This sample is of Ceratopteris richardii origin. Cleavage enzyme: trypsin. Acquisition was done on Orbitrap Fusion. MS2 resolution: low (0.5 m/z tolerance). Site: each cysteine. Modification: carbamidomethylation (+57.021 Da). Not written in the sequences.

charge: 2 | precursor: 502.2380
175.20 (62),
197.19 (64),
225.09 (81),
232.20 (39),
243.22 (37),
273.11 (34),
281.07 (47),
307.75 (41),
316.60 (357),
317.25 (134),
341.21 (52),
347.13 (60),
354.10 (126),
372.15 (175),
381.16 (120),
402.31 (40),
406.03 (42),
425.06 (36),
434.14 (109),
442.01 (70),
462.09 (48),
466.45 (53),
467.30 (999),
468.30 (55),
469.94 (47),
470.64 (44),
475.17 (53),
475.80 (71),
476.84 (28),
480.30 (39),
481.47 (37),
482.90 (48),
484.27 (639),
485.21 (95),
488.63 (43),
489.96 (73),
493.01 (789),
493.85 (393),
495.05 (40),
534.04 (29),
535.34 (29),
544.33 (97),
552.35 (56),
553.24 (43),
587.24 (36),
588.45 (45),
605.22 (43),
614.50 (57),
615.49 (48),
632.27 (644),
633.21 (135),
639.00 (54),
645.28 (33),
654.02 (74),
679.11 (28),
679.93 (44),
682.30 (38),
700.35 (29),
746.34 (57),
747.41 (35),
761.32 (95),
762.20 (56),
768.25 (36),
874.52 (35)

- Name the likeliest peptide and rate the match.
  ELEPTSDGR
Confidence: high

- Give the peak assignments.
  175.20	y_1
225.09	b_2-H2O
232.20	y_2
243.22	b_2
316.60	y_6++
347.13	y_3
354.10	b_3-H2O
372.15	b_3
381.16	y_7++
434.14	y_4
493.01	parent-H2O++
632.27	y_6
633.21	y_6 isotope
761.32	y_7
762.20	y_7 isotope

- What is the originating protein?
  AMP-dependent synthetase/ligase domain-containing protein (KP509_20G079200, A0A8T2SGL7), residues 114 to 122.

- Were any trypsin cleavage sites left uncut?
  Zero.

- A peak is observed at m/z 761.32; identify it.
  m/z 761.32 is assigned as y_7, that is, the last 7 residues (EPTSDGR), charge 1+.

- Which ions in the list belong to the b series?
  b2 and b3.